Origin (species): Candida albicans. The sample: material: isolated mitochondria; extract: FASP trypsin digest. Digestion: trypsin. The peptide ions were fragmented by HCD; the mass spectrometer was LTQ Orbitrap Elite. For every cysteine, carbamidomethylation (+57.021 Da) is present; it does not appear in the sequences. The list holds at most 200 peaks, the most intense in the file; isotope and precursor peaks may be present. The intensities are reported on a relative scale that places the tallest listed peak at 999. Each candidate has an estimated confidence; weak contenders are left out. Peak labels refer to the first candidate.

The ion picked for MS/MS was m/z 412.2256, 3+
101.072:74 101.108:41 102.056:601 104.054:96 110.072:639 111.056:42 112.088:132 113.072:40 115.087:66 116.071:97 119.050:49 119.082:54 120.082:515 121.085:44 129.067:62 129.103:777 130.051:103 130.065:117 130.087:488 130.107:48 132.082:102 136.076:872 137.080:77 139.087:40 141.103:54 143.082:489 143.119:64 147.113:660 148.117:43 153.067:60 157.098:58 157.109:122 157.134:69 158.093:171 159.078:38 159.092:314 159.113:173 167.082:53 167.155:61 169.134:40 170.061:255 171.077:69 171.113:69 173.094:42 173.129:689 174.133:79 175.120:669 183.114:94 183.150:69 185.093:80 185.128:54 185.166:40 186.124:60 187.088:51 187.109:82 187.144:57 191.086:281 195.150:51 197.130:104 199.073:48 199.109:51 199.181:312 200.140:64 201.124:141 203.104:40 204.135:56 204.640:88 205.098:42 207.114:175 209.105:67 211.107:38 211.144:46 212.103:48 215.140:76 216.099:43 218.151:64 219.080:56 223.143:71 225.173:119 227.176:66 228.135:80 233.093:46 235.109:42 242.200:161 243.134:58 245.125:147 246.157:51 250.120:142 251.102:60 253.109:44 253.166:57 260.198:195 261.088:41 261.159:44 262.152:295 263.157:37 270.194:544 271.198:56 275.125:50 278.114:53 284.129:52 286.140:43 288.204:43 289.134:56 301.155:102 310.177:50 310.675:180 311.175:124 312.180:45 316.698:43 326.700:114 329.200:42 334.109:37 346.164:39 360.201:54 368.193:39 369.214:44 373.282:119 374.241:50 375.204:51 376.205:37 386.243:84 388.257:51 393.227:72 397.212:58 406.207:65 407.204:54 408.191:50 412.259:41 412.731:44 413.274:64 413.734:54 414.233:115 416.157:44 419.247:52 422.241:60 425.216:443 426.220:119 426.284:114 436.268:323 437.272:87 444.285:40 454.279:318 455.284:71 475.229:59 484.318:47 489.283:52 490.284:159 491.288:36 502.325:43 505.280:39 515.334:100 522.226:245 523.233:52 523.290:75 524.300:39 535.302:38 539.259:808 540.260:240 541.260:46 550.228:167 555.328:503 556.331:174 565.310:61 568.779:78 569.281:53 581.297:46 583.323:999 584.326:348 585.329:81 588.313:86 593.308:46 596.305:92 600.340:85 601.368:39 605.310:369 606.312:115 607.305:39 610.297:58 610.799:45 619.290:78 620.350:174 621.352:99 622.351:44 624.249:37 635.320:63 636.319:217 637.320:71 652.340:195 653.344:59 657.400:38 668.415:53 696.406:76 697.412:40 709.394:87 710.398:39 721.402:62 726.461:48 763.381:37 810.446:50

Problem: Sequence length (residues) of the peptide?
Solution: Residue count: 10.

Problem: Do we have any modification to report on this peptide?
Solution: Modifications to report: none.

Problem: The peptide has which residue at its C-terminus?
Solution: Arginine, symbol R.

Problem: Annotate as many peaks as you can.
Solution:
y1 +R	175.120
y2 +S	262.152
y3 +Y	425.216
y4 +N	539.259
y5 +L	652.340
b2 +RL	270.194
b4 +PS	454.279
b5 +E	583.323
b6 +L	696.406
b7 +N	810.446
y1-H2O	157.109
y1-NH3	158.093
y2-NH3	245.125
y3-H2O	407.204
y3-NH3	408.191
y5-NH3	635.320
y6-H2O	763.381
b2-NH3	253.166
b4-H2O	436.268
b5-H2O	565.310
b7-NH3^2	397.212
a2	242.200
a4	426.284
a5	555.328
a6	668.415
int PSELN	541.260
imm(E)	102.056
imm(R-NH3)	112.088
imm(Y)	136.076
imm(Y) iso1	137.080
y2 iso1	263.157
b2 iso1	271.198
y3 iso1	426.220
b4-H2O iso1	437.272
b4 iso1	455.284
y4 iso1	540.260
a5 iso1	556.331
b5 iso1	584.326
b5 iso2	585.329
y5 iso1	653.344
b6 iso1	697.412

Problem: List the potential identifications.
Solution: RLPSELNYSR, secure

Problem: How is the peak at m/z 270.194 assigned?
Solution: m/z 270.194, ion b2, the first 2 residues (RL), charge 1+.

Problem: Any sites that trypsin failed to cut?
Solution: 1, located after R1.